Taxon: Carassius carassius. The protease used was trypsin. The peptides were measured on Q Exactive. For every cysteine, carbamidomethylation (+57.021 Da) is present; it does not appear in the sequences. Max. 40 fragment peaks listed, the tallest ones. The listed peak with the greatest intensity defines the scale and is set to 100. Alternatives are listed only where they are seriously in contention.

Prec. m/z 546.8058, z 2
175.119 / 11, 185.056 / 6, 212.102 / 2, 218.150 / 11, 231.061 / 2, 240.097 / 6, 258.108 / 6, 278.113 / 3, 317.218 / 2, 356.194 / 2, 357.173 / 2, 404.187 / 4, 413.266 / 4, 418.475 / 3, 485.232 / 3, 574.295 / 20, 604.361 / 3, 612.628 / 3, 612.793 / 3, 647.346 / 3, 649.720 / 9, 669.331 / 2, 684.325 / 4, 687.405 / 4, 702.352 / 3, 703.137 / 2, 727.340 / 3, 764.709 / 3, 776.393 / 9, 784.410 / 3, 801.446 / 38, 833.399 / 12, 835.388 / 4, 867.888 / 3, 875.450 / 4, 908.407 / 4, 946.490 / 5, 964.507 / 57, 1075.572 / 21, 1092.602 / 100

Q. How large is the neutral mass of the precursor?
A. By the relation M = (m/z − 1.00728) × 2, M is 1091.597 Da.

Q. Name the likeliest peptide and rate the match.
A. KYNLQEVAK (confidence 99%)

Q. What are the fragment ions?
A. 218.150: y2 | 317.218: y3 | 356.194: int. NLQ | 357.173: int. QEV | 485.232: int. NLQE | 647.346: b5 | 687.405: y6 | 776.393: b6 | 784.410: y7-NH3 | 801.446: y7 | 875.450: b7 | 946.490: b8 | 964.507: y8 | 1092.602: p

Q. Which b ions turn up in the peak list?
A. b5, b6, b7 and b8.

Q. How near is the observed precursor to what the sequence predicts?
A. Against the calculated m/z of 546.8060, the error is -0.4 ppm.

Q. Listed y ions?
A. y2, y3, y6, y7 and y8.